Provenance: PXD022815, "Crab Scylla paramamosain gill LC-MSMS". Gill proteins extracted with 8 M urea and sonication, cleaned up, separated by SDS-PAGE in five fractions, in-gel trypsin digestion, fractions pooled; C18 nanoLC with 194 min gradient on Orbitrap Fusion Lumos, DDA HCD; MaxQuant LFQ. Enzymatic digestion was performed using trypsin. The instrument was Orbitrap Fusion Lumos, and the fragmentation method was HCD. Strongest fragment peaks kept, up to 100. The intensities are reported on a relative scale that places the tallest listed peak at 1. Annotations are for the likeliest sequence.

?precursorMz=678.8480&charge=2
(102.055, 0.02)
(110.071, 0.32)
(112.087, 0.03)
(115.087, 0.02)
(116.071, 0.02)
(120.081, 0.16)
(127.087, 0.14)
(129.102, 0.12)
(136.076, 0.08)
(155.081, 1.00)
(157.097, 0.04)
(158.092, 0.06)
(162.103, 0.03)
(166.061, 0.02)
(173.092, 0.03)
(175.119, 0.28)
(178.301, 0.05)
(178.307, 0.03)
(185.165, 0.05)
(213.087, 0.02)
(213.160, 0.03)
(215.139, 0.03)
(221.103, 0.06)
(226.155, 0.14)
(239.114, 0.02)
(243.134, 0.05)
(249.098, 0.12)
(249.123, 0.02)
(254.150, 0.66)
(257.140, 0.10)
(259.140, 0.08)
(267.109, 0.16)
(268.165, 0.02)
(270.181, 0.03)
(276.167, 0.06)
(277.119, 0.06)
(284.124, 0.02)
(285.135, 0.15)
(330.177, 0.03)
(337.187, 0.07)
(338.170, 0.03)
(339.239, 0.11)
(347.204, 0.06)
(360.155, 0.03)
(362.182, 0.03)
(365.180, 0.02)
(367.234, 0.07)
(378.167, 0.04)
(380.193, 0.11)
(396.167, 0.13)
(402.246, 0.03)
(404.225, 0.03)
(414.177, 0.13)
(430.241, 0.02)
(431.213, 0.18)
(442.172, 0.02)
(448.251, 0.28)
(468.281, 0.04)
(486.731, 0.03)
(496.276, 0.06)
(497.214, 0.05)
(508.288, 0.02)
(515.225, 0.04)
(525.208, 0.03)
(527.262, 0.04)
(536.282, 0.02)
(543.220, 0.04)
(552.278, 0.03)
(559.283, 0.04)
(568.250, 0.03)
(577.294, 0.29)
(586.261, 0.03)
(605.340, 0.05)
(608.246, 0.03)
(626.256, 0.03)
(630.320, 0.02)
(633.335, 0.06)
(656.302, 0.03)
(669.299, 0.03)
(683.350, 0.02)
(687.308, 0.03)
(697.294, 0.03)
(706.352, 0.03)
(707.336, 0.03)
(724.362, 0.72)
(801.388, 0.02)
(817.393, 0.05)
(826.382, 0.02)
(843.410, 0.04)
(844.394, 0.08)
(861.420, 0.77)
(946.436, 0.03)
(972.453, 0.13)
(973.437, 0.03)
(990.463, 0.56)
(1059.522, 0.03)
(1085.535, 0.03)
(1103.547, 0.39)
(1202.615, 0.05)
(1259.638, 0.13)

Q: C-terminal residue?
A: Arginine (R).

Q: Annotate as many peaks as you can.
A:
mz,ion
175.119,y1
276.167,y2
347.204,y3
448.251,y4
577.294,y5
724.362,y6
861.420,y7
431.213,y7++
990.463,y8
1103.547,y9
552.278,y9++
1202.615,y10
1259.638,y11
630.320,y11++
155.081,b2
254.150,b3
367.234,b4
496.276,b5
633.335,b6
158.092,y1-NH3
259.140,y2-NH3
330.177,y3-NH3
430.241,y4-H2O
559.283,y5-H2O
706.352,y6-H2O
707.336,y6-NH3
843.410,y7-H2O
844.394,y7-NH3
972.453,y8-H2O
973.437,y8-NH3
486.731,y8-H2O++
1085.535,y9-H2O
127.087,a2
226.155,a3
339.239,a4
468.281,a5
605.340,a6
129.102,int(GV-CO)
157.097,int(GV)
173.092,int(TA)
185.165,int(VL-CO)
213.160,int(VL)
215.139,int(LE-CO)
239.114,int(EH-CO)
243.134,int(LE)
249.098,int(EH-H2O)
249.123,int(FE-CO)
257.140,int(HF-CO)
267.109,int(EH)
270.181,int(GVL)
277.119,int(FE)
285.135,int(HF)
360.155,int(FET-H2O)
362.182,int(LEH-H2O)
378.167,int(FET)
380.193,int(LEH)
396.167,int(EHF-H2O)
414.177,int(EHF)
515.225,int(HFET)
527.262,int(LEHF)
543.220,int(EHFE)
102.055,Imm-E
110.071,Imm-H
112.087,Imm-R-NH3
120.081,Imm-F

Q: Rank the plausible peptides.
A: {"PGVLEHFETATR": 0.99}

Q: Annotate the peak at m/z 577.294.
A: m/z 577.294 is labelled y5, which refers to the last 5 residues (ETATR), charge 1+.

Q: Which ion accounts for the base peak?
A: The signal at m/z 155.081 corresponds to b2, namely the first 2 residues (PG), charge 1+.